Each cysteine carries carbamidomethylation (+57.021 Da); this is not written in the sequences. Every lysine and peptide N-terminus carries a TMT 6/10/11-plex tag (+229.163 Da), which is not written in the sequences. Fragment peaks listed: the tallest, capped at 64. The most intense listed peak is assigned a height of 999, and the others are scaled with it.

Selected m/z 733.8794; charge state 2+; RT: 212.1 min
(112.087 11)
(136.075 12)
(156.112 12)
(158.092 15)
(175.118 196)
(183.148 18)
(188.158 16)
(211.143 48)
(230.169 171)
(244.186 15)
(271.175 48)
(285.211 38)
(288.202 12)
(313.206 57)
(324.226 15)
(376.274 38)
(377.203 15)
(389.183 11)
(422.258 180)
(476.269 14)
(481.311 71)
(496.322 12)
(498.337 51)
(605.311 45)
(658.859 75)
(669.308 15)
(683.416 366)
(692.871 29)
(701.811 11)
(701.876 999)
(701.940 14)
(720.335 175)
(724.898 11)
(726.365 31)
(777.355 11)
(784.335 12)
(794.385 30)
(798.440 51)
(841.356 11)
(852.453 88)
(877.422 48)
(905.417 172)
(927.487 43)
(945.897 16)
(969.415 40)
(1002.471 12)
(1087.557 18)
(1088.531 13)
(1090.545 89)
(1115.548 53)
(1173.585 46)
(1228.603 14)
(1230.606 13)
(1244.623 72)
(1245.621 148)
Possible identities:
* M[+15.9949]YEDGQPLIR (99%)
Precursor error: +0.3 ppm; Matched intensity: 71%; Organism: Chlamydomonas reinhardtii; Order taken from the database: P7-L8
Peak assignments: y1 (175.12) | y2 (288.20) | y4 (498.34) | y6 (683.42) | y7 (798.44) | y8 (927.49) | y9 (1090.55) | b1 (377.20) | b3 (669.31) | b4 (784.34) | b5 (841.36) | b6 (969.42) | y1-NH3 (158.09) | y2-NH3 (271.18) | y4-NH3 (481.31) | b2-CH4SO (476.27) | b3-CH4SO (605.31) | b4-CH4SO (720.34) | b5-CH4SO (777.36) | b6-CH4SO (905.42) | b7-CH4SO (1002.47) | b8-CH4SO (1115.55) | precursor-CH4SO^2 (701.88) | int. PLI (324.23) | imm R-NH3 (112.09) | imm Y (136.08) | tag ion (230.17)

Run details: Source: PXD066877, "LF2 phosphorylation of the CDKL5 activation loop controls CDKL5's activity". Organism: Chlamydomonas reinhardtii. The peptides come from proteins digested with trypsin. MS/MS fragmentation: HCD.